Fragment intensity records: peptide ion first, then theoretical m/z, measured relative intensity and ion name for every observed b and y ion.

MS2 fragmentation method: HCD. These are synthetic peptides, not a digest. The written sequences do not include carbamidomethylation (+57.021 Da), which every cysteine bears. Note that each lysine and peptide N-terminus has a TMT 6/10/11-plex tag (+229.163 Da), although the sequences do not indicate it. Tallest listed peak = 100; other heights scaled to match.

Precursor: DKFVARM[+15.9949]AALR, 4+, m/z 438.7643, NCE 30
175.119 68 (y1)
288.203 14 (y2)
345.197 20 (b1)
351.731 37 (b2++)
359.240 46 (y3)
392.582 92 (b6+++)
425.265 100 (b3++)
430.277 81 (y4)
441.593 12 (b7+++)
465.272 8 (b8+++)
469.953 13 (y10+++)
474.800 98 (b4++)
488.951 28 (b9+++)
510.318 53 (b5++)
525.797 11 (y9++)
526.646 48 (b10+++)
577.313 17 (y5)

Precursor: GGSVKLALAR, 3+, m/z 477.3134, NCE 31
175.119 73 (y1)
246.156 3 (y2)
287.192 3 (b1)
430.277 6 (y4)
431.245 4 (b3)
444.289 41 (b5++)
450.813 5 (y6++)
500.347 7 (y7++)
500.831 34 (b6++)
530.314 4 (b4)
536.350 93 (b7++)
543.361 6 (y5)
543.863 3 (y8++)
572.374 7 (y9++)
592.892 100 (b8++)
628.411 87 (b9++)

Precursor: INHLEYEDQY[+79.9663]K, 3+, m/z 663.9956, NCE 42
297.682 75 (b3++)
343.254 16 (b1)
354.224 22 (b4++)
374.186 1 (y3++)
376.276 46 (y1)
418.745 39 (b5++)
457.297 100 (b2)
500.277 3 (b6++)
594.356 96 (b3)
619.305 25 (y2)
622.311 2 (b8++)
707.440 10 (b4)
747.364 3 (y3)
836.483 9 (b5)
862.391 13 (y4)
991.434 1 (y5)
999.546 1 (b6)
1154.497 3 (y6)
1283.539 2 (y7)

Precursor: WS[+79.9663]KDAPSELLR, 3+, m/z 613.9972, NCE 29
175.119 30 (y1)
401.287 13 (y3)
416.250 8 (b1)
470.757 12 (b3++)
528.270 100 (b4++)
530.330 2 (y4)
563.789 42 (b5++)
583.248 6 (b2)
629.372 43 (y9++)
712.871 6 (y10++)
714.414 23 (y6)
720.352 11 (b8++)
776.894 13 (b9++)
785.452 62 (y7)
833.436 7 (b10++)
900.479 6 (y8)

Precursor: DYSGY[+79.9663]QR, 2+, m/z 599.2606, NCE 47
175.119 100 (y1)
303.178 12 (y2)
345.197 87 (b1)
508.260 24 (b2)
546.207 4 (y3)
595.292 30 (b3)
603.229 12 (y4)
652.314 78 (b4)
690.261 16 (y5)
853.324 41 (y6)
895.344 7 (b5)

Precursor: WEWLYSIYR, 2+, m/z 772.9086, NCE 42
175.119 100 (y1)
338.182 20 (y2)
416.250 38 (b1)
451.266 9 (y3)
538.298 13 (y4)
545.292 80 (b2)
701.362 14 (y5)
731.371 65 (b3)
814.446 12 (y6)
844.456 54 (b4)
1000.525 21 (y7)
1007.519 16 (b5)
1094.551 12 (b6)
1129.568 15 (y8)

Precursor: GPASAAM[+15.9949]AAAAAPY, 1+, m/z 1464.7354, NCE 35
279.134 11 (y2)
287.192 29 (b1)
350.171 1 (y3)
384.244 6 (b2)
455.282 36 (b3)
542.314 65 (b4)
613.351 75 (b5)
684.388 100 (b6)
831.423 20 (b7)
902.460 17 (b8)
973.497 19 (b9)
1044.535 20 (b10)
1115.572 12 (b11)
1186.609 2 (b12)

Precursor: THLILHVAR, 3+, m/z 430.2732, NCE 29
175.119 19 (y1)
234.642 22 (b2++)
241.645 46 (y4++)
246.156 12 (y2)
291.184 59 (b3++)
298.187 25 (y5++)
331.218 7 (b1)
345.224 38 (y3)
347.726 33 (b4++)
354.729 9 (y6++)
404.268 7 (b5++)
411.271 4 (y7++)
468.277 100 (b2)
472.798 8 (b6++)
479.801 2 (y8++)
482.283 76 (y4)
557.850 1 (b8++)
581.361 51 (b3)
595.367 65 (y5)
694.445 15 (b4)
708.452 19 (y6)
807.529 9 (b5)
821.536 2 (y7)